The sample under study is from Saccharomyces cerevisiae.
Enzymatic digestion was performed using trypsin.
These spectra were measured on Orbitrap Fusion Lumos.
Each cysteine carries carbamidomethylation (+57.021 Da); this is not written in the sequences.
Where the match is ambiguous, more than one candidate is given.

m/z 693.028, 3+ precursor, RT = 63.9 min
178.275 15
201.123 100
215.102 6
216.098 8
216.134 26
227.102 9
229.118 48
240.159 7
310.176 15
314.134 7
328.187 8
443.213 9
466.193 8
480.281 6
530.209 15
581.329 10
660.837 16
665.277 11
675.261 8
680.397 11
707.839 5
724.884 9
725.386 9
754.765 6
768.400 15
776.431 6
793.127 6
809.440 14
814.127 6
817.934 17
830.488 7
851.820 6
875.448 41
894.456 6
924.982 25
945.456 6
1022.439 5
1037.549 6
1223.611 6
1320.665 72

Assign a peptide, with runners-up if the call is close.
DLVDVSKPGEEVEVTGIYK
Conf.: 99%

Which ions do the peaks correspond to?
201.123 -> a2, 215.102 -> VD internal, 216.134 -> SK internal, 229.118 -> b2, 310.176 -> y2, 328.187 -> b3, 443.213 -> b4, 480.281 -> y4, 581.329 -> y5, 660.837 -> y12^2+, 680.397 -> y6, 724.884 -> y13^2+, 725.386 -> y13^2+ M+1, 768.400 -> y14^2+, 809.440 -> y7, 817.934 -> y15^2+, 875.448 -> y16^2+, 894.456 -> b9-NH3, 924.982 -> y17^2+, 1037.549 -> y9, 1223.611 -> y11, 1320.665 -> y12

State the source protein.
DNA replication licensing factor MCM2 (MCM2, P29469), residues 413 to 431.

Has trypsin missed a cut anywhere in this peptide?
No missed cleavages.

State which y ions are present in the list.
y2, y4, y5, y6, y7, y9, y11, y12, y13, y14, y15, y16 and y17.